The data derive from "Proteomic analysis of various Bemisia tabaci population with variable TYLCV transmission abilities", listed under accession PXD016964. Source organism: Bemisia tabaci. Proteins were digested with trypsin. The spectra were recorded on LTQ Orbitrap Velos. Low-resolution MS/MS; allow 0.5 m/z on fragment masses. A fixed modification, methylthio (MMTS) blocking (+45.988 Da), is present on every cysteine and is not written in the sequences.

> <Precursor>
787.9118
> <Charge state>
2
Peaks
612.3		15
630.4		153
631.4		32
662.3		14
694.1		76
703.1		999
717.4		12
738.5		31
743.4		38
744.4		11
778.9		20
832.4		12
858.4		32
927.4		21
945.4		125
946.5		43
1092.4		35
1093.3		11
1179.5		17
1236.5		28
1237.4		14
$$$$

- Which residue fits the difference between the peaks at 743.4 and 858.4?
  Spacing 115.0 -> aspartate (D), residue mass 115.0.

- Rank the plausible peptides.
  #1 VAPAGSFSDLPTTGVR, 0.99

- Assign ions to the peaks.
  630.4 y6 or b7, 703.1 y14^2+, 717.4 b8, 738.5 y15^2+, 743.4 y7, 744.4 y7 M+1, 832.4 b9, 858.4 y8, 945.4 b10 or y9, 1092.4 y10, 1093.3 y10 M+1, 1236.5 y12, 1237.4 y12 M+1